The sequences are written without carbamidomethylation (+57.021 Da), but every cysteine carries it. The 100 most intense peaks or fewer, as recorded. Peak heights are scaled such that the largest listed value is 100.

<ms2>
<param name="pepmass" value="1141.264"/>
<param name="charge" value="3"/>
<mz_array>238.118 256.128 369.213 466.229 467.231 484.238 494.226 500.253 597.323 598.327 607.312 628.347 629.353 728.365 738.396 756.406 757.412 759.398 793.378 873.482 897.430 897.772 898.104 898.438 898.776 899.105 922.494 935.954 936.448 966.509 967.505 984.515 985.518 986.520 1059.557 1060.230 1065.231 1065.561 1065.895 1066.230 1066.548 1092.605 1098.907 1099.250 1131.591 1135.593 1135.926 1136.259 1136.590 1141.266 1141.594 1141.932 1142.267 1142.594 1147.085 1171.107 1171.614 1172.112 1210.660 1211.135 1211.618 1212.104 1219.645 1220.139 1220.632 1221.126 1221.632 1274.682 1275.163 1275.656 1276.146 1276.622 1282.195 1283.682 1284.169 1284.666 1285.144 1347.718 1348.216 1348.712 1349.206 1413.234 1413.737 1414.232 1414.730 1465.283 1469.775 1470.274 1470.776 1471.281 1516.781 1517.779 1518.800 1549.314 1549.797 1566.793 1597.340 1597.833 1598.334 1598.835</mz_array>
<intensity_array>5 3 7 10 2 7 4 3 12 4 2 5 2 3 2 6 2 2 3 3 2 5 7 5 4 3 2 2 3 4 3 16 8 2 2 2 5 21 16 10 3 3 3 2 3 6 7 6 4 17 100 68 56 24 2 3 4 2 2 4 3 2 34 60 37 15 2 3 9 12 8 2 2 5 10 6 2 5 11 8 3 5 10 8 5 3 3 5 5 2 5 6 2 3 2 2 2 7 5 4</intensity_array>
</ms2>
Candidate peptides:
1. (ac)-SVPSALMKQPPIQSTAGAVPVRNEKGEISMEK (99%)
Mods: acetylation on the N-terminus
Monoisotopic mass: 3420.7745 Da
Matched intensity: 54%
Backbone bonds with an ion: 11 of 31
Explained peaks: 494.226 y4, 607.312 y5, 793.378 y7, 1516.781 y13, 1171.107 y22++, 1219.645 y23++, 1283.682 y24++, 1347.718 y25++, 1413.234 y26++, 1469.775 y27++, 1597.340 y30++, 1065.231 y30+++, 484.238 b5, 597.323 b6, 728.365 b7, 984.515 b9, 1597.833 y14-H2O, 1211.135 y23-NH3++, 1275.163 y24-NH3++, 466.229 b5-H2O, 966.509 b9-H2O, 1274.682 b12-NH3, 1135.593 prec-NH3+++, 1141.266 prec+++, 238.118 internal PSA-H2O, 256.128 internal PSA, 369.213 internal PSAL, 500.253 internal PSALM, 598.327 internal PIQSTA, 628.347 internal PSALMK, 467.231 b5-H2O isotope, 629.353 internal PSALMK isotope, 967.505 b9-H2O isotope, 985.518 b9 isotope, 986.520 b9 2nd isotope, 1135.926 prec-NH3+++ isotope, 1136.259 prec-NH3+++ 2nd isotope, 1136.590 prec-NH3+++ 3rd isotope, 1171.614 y22++ isotope, 1172.112 y22++ 2nd isotope, 1211.618 y23-NH3++ isotope, 1212.104 y23-NH3++ 2nd isotope, 1220.139 y23++ isotope, 1220.632 y23++ 2nd isotope, 1221.126 y23++ 3rd isotope, 1275.656 y24-NH3++ isotope, 1276.146 y24-NH3++ 2nd isotope, 1284.169 y24++ isotope, 1284.666 y24++ 2nd isotope, 1348.216 y25++ isotope, 1348.712 y25++ 2nd isotope, 1349.206 y25++ 3rd isotope, 1413.737 y26++ isotope, 1414.232 y26++ 2nd isotope, 1414.730 y26++ 3rd isotope, 1470.274 y27++ isotope, 1470.776 y27++ 2nd isotope, 1471.281 y27++ 3rd isotope, 1517.779 y13 isotope, 1518.800 y13 2nd isotope, 1598.835 y14-H2O isotope

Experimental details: The specimen is from Mus musculus. Instrument of acquisition: Q Exactive Plus.